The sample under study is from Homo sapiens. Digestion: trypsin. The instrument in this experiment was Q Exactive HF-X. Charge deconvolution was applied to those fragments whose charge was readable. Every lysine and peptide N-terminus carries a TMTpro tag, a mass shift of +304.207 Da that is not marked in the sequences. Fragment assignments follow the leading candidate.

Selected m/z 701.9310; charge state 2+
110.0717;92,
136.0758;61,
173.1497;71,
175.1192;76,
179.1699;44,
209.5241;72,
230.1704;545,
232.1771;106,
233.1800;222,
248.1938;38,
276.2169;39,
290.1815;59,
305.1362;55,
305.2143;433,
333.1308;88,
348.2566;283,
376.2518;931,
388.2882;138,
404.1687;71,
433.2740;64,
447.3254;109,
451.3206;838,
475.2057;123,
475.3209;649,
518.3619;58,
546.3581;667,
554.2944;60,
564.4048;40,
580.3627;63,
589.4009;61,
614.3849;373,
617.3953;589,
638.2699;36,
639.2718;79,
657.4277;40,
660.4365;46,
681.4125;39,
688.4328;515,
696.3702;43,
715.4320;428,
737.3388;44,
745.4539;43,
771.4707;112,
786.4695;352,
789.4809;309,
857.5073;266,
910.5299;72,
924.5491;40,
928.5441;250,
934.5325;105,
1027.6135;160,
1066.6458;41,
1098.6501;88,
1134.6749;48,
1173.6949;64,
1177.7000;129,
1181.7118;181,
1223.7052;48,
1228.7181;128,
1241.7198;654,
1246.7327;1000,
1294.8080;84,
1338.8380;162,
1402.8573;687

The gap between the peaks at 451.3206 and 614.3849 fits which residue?
The residue matching the gap of 163.0643 is tyrosine (Y), residue mass 163.0633.

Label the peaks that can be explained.
136.0758 (immonium Y); 305.2143 (cleaved tag); 348.2566 (a1); 376.2518 (b1); 447.3254 (a2); 451.3206 (y1); 475.3209 (b2); 518.3619 (a3); 546.3581 (b3); 589.4009 (a4); 614.3849 (y2); 617.3953 (b4); 660.4365 (a5); 688.4328 (b5); 715.4320 (y3); 771.4707 (b6-H2O); 786.4695 (y4); 789.4809 (b6); 857.5073 (y5); 910.5299 (y6-H2O); 928.5441 (y6); 934.5325 (b7-H2O); 1027.6135 (y7); 1402.8573 (p)

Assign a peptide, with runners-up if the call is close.
AVAAATYK
Certainty: 99%
Other possibilities: none in contention

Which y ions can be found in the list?
y1, y2, y3, y4, y5, y6 and y7.

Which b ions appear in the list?
b1, b2, b3, b4, b5 and b6.